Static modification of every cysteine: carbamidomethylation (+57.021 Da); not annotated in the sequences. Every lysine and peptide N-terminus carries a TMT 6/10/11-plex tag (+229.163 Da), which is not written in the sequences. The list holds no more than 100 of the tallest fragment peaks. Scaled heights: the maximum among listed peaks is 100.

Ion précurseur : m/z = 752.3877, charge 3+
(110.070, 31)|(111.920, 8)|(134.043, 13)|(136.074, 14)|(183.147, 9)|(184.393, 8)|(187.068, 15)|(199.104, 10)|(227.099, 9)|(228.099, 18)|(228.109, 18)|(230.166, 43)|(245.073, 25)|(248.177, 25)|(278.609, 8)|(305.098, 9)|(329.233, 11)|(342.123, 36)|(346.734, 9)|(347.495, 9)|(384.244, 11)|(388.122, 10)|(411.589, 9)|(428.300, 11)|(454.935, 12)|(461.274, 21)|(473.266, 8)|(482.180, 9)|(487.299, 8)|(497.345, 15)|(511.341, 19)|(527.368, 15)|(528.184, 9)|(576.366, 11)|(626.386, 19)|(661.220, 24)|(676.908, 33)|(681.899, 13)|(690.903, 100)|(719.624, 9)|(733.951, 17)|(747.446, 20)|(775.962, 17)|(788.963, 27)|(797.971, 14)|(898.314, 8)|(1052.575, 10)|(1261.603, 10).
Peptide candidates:
1. VVVHKETEITPEDGED, probability 0.99
Modified residues: only the fixed ones | Explained intensity: 58% | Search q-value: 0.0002 | Protein match: Band 4.1-like protein 3 (Epb41l3, Q9WV92) | Neutral mass: 2254.141 Da
Peak annotations: 110.070 = imm H, 134.043 = y1, 187.068 = GE internal, 199.104 = TP internal, 227.099 = PE internal, 230.166 = cleaved tag, 245.073 = y2-H2O, 329.233 = b1, 342.123 = PED internal, 428.300 = b2, 487.299 = KE internal, 511.341 = b5^2, 527.368 = b3, 528.184 = PEDGE internal, 626.386 = b7^2, 661.220 = y6, 681.899 = b8-H2O^2, 690.903 = b8^2, 747.446 = b9^2, 788.963 = b10-H2O^2, 797.971 = b10^2

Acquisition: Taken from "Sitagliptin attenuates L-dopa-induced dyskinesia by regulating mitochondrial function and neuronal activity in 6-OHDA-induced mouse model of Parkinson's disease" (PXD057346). The sample derives from Mus musculus. Conditions of this sample: run type: fraction series; material: striatum; mixed conditions: vehicle + L-dopa and sitagliptin + L-dopa; fraction: fraction 07. Protein cleavage by trypsin. Mass spectrometer Orbitrap Exploris 240, fragmentation HCD.